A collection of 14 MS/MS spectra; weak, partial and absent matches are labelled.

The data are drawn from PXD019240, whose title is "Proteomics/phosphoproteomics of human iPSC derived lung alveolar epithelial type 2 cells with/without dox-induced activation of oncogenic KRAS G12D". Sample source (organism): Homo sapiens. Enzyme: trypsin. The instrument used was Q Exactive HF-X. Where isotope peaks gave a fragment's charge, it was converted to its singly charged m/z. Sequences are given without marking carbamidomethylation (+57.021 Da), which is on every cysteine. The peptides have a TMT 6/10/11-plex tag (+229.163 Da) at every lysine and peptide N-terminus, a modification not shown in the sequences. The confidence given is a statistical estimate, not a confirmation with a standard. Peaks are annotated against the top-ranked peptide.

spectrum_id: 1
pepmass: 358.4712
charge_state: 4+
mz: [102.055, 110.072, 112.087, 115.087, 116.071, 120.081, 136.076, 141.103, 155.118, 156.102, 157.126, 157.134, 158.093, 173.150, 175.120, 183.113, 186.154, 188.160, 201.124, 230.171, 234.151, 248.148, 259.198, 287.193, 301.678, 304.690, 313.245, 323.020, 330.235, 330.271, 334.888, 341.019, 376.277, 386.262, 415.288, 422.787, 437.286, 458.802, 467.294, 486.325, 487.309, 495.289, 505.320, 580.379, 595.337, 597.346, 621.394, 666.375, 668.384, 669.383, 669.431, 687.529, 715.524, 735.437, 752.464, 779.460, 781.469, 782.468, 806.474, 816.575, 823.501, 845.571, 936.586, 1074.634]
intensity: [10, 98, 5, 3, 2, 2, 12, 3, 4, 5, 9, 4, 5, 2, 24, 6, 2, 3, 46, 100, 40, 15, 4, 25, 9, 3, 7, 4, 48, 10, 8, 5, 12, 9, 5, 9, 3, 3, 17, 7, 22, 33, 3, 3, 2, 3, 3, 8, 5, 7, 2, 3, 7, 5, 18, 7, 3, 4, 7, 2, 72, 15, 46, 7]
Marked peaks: y1 +R = 175.120, y4 +GKY = 752.464, y5 +A = 823.501, y6 +L = 936.586, b1 +G = 287.193, b3 +AH = 495.289, b3^2 = 248.148, b4^2 +L = 304.690, y1-17 = 158.093, y4-17 = 735.437, y5-17 = 806.474, a1 = 259.198, a2 = 330.235, a3 = 467.294, internal-GK = 415.288, internal-AGK = 486.325, immonium H = 110.072, immonium R-17 = 112.087, immonium Y = 136.076, intact tag = 230.171
Ranked matches:
1) GAHLAGKYR | high
Share of listed intensity explained: 63%
Bond coverage: 5 of 8
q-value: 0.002
Source protein: Zinc finger protein 512B (ZNF512B, Q96KM6)
Stretches of unproven order: A2-H3, G6-Y8

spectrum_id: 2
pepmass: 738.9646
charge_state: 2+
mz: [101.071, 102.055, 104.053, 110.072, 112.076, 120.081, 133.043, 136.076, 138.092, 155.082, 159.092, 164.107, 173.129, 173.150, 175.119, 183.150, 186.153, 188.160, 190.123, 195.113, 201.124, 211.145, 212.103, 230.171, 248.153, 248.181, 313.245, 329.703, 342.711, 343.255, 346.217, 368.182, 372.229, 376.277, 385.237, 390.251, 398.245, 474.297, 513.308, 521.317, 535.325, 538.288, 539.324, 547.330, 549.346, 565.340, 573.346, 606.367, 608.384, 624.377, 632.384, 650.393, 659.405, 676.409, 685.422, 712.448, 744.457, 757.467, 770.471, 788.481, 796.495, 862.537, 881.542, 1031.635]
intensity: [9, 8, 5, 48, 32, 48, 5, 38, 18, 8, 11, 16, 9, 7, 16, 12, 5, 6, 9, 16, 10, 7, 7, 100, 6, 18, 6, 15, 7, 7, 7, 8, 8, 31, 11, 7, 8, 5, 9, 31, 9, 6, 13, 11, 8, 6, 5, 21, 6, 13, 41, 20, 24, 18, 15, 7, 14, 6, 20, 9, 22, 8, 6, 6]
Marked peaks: no ion series assigned
Ranked matches: unknown

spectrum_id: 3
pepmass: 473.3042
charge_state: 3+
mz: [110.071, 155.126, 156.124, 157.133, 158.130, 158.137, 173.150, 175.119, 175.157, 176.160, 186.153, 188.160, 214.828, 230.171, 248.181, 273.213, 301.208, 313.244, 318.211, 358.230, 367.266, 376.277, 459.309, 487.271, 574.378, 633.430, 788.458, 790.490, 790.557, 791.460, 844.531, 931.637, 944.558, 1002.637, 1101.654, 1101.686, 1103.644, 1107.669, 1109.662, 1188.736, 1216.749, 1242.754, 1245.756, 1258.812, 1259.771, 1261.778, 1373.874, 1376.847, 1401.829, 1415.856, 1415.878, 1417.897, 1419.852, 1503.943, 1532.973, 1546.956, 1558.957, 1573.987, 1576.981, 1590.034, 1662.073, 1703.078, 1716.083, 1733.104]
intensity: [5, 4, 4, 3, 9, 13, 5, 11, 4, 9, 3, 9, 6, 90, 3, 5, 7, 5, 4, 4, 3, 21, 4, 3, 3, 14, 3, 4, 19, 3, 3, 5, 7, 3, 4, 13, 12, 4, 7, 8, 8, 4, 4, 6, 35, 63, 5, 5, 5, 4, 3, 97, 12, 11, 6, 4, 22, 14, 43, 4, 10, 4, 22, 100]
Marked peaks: y1 +K = 376.277, y2^2 +K = 367.266, b1 +A = 301.208, b2 +G = 358.230, a1 = 273.213, parent = 1417.897, intact tag = 230.171
Ranked matches:
1) AGTEPKK | very low

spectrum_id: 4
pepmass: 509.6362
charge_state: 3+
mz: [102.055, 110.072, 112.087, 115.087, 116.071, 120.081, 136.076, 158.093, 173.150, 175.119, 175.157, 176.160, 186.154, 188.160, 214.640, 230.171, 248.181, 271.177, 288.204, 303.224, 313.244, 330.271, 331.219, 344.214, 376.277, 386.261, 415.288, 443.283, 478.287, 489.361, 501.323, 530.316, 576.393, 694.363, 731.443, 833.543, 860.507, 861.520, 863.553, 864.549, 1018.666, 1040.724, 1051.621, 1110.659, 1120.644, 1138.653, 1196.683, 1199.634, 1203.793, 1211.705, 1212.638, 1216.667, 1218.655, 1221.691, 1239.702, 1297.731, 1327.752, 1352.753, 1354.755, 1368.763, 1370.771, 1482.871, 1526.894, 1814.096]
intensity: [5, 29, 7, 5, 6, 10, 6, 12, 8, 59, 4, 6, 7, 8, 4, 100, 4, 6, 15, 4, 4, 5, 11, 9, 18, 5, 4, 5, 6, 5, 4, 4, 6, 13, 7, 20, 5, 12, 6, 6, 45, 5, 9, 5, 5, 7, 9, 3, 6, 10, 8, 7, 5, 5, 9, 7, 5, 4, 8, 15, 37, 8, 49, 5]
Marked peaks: y1 +R = 175.119, y2 +L = 288.204, y5 +KST = 833.543, y8 +FTD = 1196.683, b1 +T = 331.219, b2 +F = 478.287, b4 +TD = 694.363, b5 +K = 1051.621, b6 +S = 1138.653, b7 +T = 1239.702, y1-17 = 158.093, y2-17 = 271.177, b6-18 = 1120.644, b7-18 = 1221.691, a1 = 303.224, a6 = 1110.659, a7 = 1211.705, parent = 1526.894, immonium R-17 = 112.087, immonium F = 120.081, intact tag = 230.171
Ranked matches:
1) TFTDKSTLR | high
Share of listed intensity explained: 51%
Bond coverage: 7 of 8
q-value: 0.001
Source protein: GDNF-inducible zinc finger protein 1 (GZF1, Q9H116)
Stretches of unproven order: T3-D4

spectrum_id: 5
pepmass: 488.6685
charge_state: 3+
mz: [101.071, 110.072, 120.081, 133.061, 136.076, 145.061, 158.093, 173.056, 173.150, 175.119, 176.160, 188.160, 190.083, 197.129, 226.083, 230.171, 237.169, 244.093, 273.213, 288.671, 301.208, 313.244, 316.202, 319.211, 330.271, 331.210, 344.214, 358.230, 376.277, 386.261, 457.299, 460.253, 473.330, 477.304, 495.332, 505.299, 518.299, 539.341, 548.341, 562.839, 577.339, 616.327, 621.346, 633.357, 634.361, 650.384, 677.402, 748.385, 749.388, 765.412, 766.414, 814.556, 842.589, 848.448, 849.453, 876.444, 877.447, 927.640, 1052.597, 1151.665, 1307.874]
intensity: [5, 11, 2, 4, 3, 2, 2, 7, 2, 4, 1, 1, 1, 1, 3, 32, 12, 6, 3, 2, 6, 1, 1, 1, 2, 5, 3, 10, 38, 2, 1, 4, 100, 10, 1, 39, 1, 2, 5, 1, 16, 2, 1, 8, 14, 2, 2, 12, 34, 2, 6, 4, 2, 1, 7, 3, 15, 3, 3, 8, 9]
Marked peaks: y1 +K = 376.277, b4 = 842.589, b5^2 +F = 495.332, immonium F = 120.081, intact tag = 230.171
Ranked matches:
1) LKAAFVK | low

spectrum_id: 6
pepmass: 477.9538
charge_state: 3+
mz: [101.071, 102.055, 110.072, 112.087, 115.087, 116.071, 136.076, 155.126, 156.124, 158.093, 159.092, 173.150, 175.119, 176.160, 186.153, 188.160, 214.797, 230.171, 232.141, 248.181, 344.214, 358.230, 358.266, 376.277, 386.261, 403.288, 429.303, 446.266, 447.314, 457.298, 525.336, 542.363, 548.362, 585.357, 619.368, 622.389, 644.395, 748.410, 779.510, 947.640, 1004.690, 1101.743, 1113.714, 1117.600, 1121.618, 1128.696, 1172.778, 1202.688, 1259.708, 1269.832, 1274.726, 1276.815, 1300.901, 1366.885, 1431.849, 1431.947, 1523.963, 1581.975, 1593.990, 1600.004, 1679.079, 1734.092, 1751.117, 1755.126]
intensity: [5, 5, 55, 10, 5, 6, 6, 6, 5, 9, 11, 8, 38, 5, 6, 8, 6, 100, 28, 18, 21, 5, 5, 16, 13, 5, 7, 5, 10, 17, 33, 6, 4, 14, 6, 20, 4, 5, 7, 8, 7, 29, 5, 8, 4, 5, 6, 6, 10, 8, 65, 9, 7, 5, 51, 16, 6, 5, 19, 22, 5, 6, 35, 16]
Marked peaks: y1 +R = 175.119, b1 +N = 344.214, b2 +I = 457.298, b3 +Q = 585.357, b5 +WK = 1128.696, y1-17 = 158.093, y3-17 = 644.395, a2 = 429.303, parent = 1431.849, immonium Q = 101.071, immonium E = 102.055, immonium R-17 = 112.087, immonium W = 159.092, intact tag = 230.171
Ranked matches:
1) NIQWKER | moderate

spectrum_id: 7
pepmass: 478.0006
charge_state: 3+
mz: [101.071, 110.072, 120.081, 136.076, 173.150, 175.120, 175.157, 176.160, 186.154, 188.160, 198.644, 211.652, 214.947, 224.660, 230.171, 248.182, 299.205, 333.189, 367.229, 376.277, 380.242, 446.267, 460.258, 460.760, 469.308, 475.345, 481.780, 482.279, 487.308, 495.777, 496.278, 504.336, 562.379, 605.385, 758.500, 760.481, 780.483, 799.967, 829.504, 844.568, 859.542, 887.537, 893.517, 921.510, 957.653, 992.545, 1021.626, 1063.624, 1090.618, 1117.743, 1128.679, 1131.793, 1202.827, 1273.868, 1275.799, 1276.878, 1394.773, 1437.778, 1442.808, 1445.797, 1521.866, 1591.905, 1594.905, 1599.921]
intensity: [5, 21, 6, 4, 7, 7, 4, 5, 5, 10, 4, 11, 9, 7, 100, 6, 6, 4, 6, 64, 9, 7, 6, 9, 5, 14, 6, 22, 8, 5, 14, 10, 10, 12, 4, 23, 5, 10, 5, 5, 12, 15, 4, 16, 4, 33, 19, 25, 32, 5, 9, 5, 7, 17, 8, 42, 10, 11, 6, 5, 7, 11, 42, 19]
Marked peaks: y1 +K = 376.277, y2 +V = 475.345, y6 = 1131.793, b3 +ASV = 487.308, b4 +K = 844.568, b5 +L = 957.653, intact tag = 230.171
Ranked matches:
1) ASVKLVK | moderate
2) SLKGLVK | very low
The evidence is split between these peptides.

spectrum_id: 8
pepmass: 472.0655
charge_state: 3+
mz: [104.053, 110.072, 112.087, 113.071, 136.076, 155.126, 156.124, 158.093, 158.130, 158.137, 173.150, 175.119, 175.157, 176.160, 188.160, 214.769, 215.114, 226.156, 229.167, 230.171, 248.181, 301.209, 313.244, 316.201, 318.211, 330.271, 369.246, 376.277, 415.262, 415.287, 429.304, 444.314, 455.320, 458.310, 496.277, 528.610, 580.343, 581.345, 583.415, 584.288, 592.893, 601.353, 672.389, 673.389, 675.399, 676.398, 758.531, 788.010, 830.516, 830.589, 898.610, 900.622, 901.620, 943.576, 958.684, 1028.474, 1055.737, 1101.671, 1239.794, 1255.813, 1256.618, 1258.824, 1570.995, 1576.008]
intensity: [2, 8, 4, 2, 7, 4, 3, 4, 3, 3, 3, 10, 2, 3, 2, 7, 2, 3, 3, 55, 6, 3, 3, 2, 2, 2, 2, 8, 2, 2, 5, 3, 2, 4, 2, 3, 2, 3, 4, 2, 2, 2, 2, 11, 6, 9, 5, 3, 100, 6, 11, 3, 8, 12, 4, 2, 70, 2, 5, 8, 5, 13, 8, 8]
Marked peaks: no ion series assigned
Ranked matches: unassigned

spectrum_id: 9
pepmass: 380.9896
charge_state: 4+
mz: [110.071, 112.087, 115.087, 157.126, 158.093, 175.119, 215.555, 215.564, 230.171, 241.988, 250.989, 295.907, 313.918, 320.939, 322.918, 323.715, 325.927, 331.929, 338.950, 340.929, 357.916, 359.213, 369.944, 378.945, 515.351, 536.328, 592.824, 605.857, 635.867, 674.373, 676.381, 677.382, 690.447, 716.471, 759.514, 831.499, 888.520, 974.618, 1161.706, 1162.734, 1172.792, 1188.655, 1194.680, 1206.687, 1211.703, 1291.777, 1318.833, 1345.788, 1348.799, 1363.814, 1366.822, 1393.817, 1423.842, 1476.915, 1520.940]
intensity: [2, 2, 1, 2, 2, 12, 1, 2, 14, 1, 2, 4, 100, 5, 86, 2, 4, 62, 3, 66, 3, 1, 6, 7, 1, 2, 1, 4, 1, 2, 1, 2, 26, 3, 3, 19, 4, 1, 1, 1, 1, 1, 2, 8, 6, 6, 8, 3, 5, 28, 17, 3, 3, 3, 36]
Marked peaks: y1 +R = 175.119, y4 +GTK = 690.447, y6 +KD = 1162.734, b1 +E = 359.213, b2 +K = 716.471, b3 +D = 831.499, b4 +G = 888.520, y1-17 = 158.093, y2-17 = 515.351, parent = 1520.940, immonium R-17 = 112.087, intact tag = 230.171
Ranked matches:
1) EKDGTKR | high
Share of listed intensity explained: 21%
Bond coverage: 5 of 6
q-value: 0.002
Source protein: Chromobox protein homolog 3 (CBX3, Q13185)
Stretches of unproven order: T5-K6

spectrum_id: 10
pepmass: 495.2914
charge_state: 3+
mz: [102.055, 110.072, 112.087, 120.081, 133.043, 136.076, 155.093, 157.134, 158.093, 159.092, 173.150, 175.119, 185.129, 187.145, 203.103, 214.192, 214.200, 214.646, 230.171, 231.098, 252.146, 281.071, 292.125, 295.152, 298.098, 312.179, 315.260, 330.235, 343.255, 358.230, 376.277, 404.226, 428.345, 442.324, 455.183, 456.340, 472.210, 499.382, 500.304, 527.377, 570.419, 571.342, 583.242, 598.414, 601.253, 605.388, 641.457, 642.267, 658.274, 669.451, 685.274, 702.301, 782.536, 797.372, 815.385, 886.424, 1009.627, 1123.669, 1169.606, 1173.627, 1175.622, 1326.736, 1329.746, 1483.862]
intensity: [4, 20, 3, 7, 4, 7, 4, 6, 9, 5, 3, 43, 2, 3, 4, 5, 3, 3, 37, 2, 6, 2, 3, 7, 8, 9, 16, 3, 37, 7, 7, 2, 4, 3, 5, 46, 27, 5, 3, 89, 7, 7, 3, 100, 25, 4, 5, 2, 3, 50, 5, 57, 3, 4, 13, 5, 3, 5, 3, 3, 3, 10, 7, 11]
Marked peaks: y1 +R = 175.119, b1 +Q = 358.230, b4 +FFK = 1009.627, b5 +N = 1123.669, y1-17 = 158.093, a1 = 330.235, parent = 1483.862, immonium R-17 = 112.087, immonium F = 120.081, immonium W = 159.092, intact tag = 230.171
Ranked matches:
1) QFFKNWR | low

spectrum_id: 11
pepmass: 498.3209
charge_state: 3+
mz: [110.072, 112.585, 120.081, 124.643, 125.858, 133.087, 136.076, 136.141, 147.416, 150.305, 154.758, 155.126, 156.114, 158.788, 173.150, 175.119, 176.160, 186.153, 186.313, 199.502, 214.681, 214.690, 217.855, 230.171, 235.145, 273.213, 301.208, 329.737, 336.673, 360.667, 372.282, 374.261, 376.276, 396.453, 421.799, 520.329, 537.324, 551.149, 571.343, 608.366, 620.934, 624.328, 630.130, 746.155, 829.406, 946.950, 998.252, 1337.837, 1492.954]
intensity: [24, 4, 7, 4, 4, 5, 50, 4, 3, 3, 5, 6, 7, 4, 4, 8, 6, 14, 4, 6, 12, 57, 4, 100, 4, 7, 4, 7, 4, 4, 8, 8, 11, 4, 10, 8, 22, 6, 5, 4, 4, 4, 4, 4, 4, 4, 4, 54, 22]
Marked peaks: y1 +K = 376.276, y3 +SG = 520.329, b1 +A = 301.208, b2^2 +K = 329.737, b4^2 +LA = 421.799, a1 = 273.213, parent = 1492.954, intact tag = 230.171
Ranked matches:
1) AKLAMSGK | moderate

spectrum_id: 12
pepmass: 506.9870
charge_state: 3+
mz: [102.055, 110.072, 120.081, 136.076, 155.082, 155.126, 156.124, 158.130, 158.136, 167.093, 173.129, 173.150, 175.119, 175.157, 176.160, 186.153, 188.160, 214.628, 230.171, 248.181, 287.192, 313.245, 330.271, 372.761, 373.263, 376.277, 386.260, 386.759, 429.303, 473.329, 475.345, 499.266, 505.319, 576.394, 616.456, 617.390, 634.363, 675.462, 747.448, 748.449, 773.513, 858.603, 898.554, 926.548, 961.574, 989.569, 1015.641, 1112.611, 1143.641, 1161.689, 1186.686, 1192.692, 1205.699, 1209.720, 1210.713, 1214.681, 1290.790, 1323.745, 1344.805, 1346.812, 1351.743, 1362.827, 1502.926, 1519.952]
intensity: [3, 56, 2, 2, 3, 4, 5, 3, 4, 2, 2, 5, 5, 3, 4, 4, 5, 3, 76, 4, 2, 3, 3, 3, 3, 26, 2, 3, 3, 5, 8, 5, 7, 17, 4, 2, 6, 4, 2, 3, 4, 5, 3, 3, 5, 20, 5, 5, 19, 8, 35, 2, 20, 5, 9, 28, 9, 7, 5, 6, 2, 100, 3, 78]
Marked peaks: y1 +K = 376.277, y2 +E = 505.319, y3 +E = 634.363, y4 +L = 747.448, b1 +G = 287.192, b3^2 +KQ = 386.759, a2 = 616.456, immonium E = 102.055, intact tag = 230.171
Ranked matches:
1) GKQLEEK | moderate

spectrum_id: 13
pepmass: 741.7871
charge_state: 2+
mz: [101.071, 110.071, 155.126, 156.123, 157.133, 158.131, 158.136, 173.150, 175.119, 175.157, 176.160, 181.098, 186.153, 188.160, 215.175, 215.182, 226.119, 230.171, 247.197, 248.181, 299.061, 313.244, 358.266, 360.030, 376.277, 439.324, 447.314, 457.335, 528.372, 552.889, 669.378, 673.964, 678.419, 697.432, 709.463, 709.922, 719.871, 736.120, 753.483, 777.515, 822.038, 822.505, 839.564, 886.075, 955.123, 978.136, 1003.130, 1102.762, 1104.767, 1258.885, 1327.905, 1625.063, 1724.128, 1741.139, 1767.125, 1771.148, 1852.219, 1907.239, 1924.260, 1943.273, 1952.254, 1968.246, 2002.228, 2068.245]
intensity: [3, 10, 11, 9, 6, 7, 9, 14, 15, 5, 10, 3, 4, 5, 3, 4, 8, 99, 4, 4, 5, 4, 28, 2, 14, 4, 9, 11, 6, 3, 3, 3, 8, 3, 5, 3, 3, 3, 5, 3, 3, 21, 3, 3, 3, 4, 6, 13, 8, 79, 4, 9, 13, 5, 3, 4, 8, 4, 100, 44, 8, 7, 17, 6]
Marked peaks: no ion series assigned
Ranked matches: unidentified

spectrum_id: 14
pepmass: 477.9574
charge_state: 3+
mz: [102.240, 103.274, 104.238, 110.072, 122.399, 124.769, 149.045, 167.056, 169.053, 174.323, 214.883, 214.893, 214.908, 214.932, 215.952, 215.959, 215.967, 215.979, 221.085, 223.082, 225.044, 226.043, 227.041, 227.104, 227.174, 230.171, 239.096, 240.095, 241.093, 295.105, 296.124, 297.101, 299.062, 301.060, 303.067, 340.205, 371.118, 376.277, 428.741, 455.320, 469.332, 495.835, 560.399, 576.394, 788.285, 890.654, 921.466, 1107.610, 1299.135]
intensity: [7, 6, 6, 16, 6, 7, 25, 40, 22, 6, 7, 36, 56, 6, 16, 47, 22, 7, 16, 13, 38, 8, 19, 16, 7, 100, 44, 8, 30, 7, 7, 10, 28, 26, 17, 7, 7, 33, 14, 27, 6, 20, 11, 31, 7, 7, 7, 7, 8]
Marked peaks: no ion series assigned
Ranked matches: not identified